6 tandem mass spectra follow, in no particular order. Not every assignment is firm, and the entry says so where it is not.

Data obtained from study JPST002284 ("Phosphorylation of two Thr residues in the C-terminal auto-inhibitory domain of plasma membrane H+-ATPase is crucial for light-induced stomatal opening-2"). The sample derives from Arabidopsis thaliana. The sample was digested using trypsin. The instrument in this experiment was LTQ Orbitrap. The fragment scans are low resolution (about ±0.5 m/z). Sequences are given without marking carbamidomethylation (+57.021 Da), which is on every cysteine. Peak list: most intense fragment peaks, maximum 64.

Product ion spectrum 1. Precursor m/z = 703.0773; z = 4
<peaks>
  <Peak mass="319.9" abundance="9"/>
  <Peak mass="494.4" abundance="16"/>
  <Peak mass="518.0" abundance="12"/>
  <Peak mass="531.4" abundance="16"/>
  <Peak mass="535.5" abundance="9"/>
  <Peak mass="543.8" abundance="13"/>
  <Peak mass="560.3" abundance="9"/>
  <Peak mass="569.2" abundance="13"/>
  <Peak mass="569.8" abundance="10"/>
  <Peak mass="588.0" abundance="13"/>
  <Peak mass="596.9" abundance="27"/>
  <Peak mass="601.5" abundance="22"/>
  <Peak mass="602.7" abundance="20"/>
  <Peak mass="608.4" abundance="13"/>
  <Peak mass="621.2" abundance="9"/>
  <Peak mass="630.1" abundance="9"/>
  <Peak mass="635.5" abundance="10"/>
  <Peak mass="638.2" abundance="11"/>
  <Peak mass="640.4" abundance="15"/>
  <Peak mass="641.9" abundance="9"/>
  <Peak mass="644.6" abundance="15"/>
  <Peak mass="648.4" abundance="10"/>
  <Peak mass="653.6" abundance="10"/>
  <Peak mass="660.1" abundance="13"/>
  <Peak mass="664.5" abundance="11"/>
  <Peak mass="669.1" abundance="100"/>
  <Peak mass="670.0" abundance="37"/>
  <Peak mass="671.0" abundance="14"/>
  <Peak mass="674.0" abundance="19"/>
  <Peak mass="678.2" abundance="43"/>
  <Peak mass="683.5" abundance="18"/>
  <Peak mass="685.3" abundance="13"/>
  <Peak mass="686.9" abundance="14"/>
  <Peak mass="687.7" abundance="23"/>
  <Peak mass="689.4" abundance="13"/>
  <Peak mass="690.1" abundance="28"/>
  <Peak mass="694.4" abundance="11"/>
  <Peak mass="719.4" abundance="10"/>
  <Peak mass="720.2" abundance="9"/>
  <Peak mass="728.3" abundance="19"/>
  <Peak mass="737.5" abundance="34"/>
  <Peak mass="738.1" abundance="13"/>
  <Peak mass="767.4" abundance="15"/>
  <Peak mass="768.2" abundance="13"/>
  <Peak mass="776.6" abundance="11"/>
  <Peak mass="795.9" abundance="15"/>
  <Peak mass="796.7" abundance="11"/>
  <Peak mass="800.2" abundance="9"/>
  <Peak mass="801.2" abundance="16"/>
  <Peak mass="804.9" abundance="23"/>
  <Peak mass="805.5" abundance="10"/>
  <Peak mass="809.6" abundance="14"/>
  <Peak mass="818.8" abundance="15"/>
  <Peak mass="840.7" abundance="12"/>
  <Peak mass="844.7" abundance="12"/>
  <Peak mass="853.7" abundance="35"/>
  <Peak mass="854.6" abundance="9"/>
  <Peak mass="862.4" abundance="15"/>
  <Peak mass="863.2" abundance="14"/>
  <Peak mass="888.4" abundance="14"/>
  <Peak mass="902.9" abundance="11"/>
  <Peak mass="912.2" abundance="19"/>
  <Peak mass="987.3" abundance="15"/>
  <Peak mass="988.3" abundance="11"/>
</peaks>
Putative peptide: NSHPPEPEVVDGNTGSGTSQT[+79.9663]PRLPR
Conf.: 45%
Competing matches: NSHPPEPEVVDGNTGSGTS[+79.9663]QTPRLPR (30%); NSHPPEPEVVDGNTGSGT[+79.9663]SQTPRLPR (5%); NSHPPEPEVVDGNTGS[+79.9663]GTSQTPRLPR (5%)
The site of the modification is ambiguous.
Labelled peaks (top candidate):
494.4,b(9)^2
543.8,b(10)^2
669.1,y(12)^2
686.9,b(13)^2
719.4,y(13)^2
737.5,b(14)^2
804.9,y(15)^2
809.6,b(16)^2
862.4,y(16)^2
888.4,b(8) or b(18)^2
912.2,y(17)^2

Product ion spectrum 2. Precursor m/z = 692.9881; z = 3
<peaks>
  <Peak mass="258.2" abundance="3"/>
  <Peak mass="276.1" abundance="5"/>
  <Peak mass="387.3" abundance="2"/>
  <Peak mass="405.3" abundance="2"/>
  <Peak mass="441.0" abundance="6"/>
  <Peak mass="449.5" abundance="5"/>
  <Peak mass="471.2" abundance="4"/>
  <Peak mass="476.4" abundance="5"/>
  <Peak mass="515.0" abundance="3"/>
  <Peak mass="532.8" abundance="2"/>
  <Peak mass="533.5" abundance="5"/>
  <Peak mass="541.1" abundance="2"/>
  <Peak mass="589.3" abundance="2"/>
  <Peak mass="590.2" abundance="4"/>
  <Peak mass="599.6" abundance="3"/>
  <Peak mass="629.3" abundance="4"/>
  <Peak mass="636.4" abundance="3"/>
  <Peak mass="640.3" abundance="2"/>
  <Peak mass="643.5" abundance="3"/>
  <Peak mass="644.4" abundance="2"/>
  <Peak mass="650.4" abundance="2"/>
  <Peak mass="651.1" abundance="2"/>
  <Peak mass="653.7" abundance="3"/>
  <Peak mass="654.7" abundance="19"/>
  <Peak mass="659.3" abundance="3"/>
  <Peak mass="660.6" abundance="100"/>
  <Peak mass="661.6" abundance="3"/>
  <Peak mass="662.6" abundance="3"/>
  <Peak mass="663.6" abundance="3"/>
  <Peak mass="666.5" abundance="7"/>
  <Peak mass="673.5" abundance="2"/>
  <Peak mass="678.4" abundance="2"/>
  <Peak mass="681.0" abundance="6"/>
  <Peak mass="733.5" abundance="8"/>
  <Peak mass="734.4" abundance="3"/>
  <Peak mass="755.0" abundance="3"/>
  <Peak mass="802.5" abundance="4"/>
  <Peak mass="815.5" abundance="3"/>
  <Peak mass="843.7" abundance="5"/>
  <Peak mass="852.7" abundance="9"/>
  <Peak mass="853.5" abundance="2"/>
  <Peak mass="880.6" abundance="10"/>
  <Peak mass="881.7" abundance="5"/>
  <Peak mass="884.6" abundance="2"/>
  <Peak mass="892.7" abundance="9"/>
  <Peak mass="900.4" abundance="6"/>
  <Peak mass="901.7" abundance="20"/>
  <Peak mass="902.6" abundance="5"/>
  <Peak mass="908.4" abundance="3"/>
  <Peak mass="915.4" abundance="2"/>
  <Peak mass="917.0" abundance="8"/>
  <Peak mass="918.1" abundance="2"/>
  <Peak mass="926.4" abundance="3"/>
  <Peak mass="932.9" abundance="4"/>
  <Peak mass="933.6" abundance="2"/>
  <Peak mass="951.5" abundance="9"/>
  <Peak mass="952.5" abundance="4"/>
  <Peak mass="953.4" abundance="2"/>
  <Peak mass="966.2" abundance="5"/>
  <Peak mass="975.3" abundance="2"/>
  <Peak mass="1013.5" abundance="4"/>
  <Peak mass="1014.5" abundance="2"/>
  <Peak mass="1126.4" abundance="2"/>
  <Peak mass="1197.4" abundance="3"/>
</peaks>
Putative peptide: TGRSS[+79.9663]ESDLLAFAEKEEK
Conf.: 45%
Competing matches: TGRS[+79.9663]SESDLLAFAEKEEK (35%); TGRSSES[+79.9663]DLLAFAEKEEK (10%); T[+79.9663]GRSSESDLLAFAEKEEK (5%)
The site of the modification is ambiguous.
Labelled peaks (top candidate):
405.3,y(3)
476.4,y(8)^2
515.0,b(10)-H3PO4^2
533.5,y(4)
660.6,parent-H3PO4^3
662.6,y(5)
733.5,y(6)
734.4,y(6)+i
755.0,y(13)^2
802.5,b(8)-H3PO4
852.7,b(16)-H3PO4^2
880.6,y(7)
881.7,y(7)+i
892.7,b(16)-H2O^2
900.4,b(8)
901.7,b(16)^2
917.0,b(17)-H3PO4^2
933.6,y(8)-H2O
951.5,y(8)
952.5,y(8)+i
966.2,b(17)^2
1013.5,b(9)
1014.5,b(9)+i

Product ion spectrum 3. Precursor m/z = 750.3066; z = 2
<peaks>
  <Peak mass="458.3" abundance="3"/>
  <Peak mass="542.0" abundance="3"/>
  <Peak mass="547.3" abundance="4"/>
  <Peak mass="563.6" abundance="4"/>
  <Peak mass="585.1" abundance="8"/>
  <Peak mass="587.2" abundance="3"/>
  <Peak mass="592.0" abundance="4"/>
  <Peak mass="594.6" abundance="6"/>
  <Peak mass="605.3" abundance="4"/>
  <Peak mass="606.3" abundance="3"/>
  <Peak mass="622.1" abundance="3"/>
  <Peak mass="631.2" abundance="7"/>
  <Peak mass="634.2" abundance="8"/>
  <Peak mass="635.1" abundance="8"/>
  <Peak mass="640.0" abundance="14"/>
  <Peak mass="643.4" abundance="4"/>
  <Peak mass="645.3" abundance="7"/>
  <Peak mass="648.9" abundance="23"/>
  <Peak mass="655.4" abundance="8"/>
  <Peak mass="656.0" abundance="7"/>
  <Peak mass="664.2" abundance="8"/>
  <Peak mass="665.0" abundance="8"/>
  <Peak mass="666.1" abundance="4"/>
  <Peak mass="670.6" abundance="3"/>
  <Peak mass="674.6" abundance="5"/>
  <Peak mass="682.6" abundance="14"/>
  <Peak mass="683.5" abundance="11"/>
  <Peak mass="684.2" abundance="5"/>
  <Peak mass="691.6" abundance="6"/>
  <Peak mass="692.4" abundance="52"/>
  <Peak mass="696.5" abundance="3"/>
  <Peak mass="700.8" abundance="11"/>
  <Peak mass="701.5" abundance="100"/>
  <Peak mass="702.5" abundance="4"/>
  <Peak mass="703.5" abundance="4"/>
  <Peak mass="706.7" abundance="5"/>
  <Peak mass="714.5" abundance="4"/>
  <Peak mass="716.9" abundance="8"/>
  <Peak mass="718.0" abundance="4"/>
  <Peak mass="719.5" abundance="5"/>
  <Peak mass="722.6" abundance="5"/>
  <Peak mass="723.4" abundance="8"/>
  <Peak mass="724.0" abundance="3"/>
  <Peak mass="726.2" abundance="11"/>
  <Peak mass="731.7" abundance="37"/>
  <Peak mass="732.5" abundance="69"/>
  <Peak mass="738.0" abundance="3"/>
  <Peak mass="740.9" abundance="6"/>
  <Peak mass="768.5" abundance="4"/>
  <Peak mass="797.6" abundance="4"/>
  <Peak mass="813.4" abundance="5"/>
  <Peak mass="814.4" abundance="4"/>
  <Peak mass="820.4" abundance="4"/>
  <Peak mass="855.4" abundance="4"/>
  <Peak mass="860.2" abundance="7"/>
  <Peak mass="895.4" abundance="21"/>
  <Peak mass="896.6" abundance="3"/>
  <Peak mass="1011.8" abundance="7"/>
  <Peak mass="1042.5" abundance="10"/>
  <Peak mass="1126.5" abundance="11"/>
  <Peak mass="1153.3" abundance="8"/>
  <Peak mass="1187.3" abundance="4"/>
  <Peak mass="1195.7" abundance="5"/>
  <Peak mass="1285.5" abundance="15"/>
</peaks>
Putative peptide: TLDQFYSRDS[+79.9663]TS
Conf.: 70%
Competing matches: TLDQFYSRDST[+79.9663]S (25%)
The site of the modification is ambiguous.
Labelled peaks (top candidate):
458.3,b(4)
547.3,y(5)-H3PO4
587.2,b(5)-H2O
605.3,b(5)
645.3,y(5)
648.9,b(11)-H3PO4^2
701.5,parent-H3PO4^2
732.5,y(6)
768.5,b(6)
855.4,b(7)
895.4,y(7)
896.6,y(7)+i
1042.5,y(8)
1126.5,b(9)
1195.7,b(10)-H3PO4
1285.5,y(10)

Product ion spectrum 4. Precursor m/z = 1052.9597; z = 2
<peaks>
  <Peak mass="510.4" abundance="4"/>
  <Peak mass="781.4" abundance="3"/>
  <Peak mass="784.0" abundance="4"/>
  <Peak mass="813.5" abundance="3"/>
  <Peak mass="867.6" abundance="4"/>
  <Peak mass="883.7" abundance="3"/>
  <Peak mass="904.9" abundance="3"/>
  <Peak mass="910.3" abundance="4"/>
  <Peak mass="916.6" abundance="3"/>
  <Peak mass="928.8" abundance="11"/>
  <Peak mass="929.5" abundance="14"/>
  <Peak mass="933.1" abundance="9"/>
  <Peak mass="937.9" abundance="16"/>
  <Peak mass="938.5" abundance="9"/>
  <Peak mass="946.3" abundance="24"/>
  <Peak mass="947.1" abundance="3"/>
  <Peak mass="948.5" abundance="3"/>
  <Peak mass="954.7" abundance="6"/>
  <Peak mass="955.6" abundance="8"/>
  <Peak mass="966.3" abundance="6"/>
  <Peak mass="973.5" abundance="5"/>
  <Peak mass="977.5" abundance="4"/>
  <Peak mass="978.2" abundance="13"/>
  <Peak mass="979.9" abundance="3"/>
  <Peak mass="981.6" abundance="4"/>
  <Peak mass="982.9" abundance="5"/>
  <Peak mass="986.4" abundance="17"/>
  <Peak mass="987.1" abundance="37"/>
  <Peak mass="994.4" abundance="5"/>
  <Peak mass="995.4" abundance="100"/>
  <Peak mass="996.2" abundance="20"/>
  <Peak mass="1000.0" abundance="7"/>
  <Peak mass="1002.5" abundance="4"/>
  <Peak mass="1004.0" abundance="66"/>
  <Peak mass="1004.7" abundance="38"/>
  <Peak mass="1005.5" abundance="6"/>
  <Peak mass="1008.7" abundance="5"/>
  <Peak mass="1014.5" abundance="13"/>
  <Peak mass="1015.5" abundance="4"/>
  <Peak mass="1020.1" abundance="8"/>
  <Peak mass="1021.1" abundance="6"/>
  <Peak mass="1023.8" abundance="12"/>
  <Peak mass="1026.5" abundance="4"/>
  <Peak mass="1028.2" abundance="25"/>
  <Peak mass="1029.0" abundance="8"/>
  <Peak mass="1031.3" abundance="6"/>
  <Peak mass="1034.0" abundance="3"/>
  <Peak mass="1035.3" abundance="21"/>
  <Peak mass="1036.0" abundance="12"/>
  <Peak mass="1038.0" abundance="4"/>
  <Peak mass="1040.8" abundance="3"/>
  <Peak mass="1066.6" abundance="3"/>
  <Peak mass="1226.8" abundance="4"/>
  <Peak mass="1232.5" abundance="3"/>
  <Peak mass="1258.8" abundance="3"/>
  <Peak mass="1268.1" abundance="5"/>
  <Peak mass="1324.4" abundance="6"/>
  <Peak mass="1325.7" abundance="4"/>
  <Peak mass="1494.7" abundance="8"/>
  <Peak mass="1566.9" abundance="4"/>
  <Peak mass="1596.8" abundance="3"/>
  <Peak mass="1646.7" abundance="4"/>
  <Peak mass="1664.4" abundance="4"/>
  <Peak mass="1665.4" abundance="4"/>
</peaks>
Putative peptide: HQPLHSLS[+79.9663]SQEGLTS[+79.9663]PIN
Conf.: 40%
Competing matches: HQPLHSLSS[+79.9663]QEGLTS[+79.9663]PIN (25%); HQPLHS[+79.9663]LSSQEGLTS[+79.9663]PIN (15%)
The site of the modification is ambiguous.
Labelled peaks (top candidate):
510.4,y(4)
781.4,y(7)
813.5,b(7)
910.3,y(8)
937.9,b(17)-H3PO4^2
987.1,b(17)^2
1004.0,parent-H3PO4^2
1226.8,b(11)-H3PO4
1324.4,b(11)
1494.7,b(13)

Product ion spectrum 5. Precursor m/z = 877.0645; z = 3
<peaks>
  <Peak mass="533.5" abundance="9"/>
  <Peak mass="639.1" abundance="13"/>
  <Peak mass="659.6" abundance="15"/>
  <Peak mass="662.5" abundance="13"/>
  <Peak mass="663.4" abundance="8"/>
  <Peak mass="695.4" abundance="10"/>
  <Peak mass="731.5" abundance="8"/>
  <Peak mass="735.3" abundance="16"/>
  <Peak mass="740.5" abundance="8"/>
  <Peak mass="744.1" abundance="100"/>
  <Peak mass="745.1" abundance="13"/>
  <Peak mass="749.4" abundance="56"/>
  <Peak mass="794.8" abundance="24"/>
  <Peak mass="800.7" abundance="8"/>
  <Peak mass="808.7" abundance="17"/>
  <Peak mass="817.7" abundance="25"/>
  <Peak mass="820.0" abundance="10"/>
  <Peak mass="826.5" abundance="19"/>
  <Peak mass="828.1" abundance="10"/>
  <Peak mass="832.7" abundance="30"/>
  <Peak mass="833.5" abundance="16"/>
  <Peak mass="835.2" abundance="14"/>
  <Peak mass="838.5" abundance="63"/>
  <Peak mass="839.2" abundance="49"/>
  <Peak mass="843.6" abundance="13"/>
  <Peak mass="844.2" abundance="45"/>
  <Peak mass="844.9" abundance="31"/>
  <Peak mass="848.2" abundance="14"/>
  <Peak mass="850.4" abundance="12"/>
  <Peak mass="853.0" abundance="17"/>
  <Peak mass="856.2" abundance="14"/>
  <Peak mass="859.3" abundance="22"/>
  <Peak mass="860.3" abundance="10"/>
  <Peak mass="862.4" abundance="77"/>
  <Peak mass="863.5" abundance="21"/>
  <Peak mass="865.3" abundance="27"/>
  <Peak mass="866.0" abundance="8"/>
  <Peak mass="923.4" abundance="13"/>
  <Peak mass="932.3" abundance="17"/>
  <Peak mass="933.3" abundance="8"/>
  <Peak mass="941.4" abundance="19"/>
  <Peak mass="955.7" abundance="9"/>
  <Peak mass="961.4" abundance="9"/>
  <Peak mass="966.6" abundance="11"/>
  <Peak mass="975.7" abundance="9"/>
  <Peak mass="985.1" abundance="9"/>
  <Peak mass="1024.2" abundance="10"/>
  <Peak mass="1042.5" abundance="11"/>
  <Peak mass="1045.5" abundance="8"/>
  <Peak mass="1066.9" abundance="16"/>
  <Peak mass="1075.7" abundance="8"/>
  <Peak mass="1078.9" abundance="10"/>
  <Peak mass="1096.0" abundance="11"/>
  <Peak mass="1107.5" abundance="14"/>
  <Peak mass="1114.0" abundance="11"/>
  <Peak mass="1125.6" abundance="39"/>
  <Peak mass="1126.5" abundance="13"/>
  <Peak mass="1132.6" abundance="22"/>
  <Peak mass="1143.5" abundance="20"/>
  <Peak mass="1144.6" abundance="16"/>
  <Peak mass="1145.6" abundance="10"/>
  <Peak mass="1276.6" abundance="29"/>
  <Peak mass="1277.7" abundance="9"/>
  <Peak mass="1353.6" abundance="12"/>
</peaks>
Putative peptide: GGPES[+79.9663]SGRFSTPLGSGNVLSEEEQK
Conf.: 60%
Competing matches: GGPESS[+79.9663]GRFSTPLGSGNVLSEEEQK (35%)
The site of the modification is ambiguous.
Labelled peaks (top candidate):
639.1,y(12)^2
662.5,y(5)
695.4,y(13)^2
740.5,b(15)-H2O^2
744.1,y(14)^2
749.4,y(6) or b(15)^2
839.2,y(23)^3
844.2,parent-H3PO4^3
862.4,y(7)
863.5,y(7)+i
961.4,y(8)
1042.5,b(10)
1045.5,b(11)-H3PO4
1132.6,y(10)
1143.5,b(11)
1144.6,b(11)+i
1276.6,y(12)
1277.7,y(12)+i
1353.6,b(13)

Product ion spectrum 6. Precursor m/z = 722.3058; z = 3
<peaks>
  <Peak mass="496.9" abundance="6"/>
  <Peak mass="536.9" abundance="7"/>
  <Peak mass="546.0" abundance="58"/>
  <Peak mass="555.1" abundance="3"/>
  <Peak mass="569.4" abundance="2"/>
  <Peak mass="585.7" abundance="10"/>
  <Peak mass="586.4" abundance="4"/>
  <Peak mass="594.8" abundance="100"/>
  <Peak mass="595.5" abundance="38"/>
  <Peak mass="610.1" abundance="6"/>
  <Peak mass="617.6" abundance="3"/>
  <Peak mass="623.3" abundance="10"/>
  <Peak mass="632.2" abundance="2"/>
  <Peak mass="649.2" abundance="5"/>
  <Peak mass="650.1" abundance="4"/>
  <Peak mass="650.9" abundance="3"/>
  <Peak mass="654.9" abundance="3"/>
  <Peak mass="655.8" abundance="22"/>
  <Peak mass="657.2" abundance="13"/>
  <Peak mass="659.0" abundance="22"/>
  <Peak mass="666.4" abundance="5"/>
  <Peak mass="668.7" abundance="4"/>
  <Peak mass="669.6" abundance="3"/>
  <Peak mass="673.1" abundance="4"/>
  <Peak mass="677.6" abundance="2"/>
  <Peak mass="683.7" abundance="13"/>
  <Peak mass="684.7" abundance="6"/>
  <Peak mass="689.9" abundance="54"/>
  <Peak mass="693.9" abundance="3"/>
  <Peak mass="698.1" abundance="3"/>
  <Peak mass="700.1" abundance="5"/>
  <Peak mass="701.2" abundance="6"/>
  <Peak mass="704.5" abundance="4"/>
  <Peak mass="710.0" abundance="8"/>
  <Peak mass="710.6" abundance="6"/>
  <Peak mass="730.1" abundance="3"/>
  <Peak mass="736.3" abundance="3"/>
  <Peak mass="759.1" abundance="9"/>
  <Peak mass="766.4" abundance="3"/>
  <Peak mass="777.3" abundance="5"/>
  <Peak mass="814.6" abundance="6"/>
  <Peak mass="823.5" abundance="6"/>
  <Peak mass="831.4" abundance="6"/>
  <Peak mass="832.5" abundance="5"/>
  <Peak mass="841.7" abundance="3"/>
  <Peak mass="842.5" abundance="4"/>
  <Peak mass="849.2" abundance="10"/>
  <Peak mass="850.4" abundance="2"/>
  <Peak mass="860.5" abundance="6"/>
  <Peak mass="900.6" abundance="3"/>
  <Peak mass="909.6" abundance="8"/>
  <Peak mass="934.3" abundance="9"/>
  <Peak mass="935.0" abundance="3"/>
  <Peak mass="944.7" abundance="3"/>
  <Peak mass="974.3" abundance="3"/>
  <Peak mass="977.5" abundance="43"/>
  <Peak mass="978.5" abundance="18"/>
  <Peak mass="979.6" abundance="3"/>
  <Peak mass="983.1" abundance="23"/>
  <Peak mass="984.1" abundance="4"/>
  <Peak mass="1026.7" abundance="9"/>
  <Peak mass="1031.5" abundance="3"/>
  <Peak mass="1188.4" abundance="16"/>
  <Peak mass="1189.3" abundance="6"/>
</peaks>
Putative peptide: LSFGDESLKPPPS[+79.9663]PGSM[+15.9949]S[+79.9663]R
Conf.: 50%
Competing matches: LSFGDESLKPPPS[+79.9663]PGS[+79.9663]M[+15.9949]SR (45%)
The site of the modification is ambiguous.
Labelled peaks (top candidate):
546.0,y(10)-H3PO4^2 or y(9)^2
594.8,y(10)^2
623.3,y(17)-H3PO4^3
632.2,y(6)-H3PO4
649.2,b(6)
655.8,y(17)^3
659.0,y(11)^2
666.4,y(12)-H3PO4^2
689.9,parent-H3PO4^3
736.3,b(7)
759.1,y(13)^2
823.5,y(14)^2
849.2,b(8)
850.4,b(8)+i
860.5,y(16)-H3PO4^2
909.6,y(16)^2
934.3,y(17)-H3PO4^2
977.5,b(9)
978.5,b(9)+i
983.1,y(17)^2
1026.7,y(18)^2
1188.4,y(10)
1189.3,y(10)+i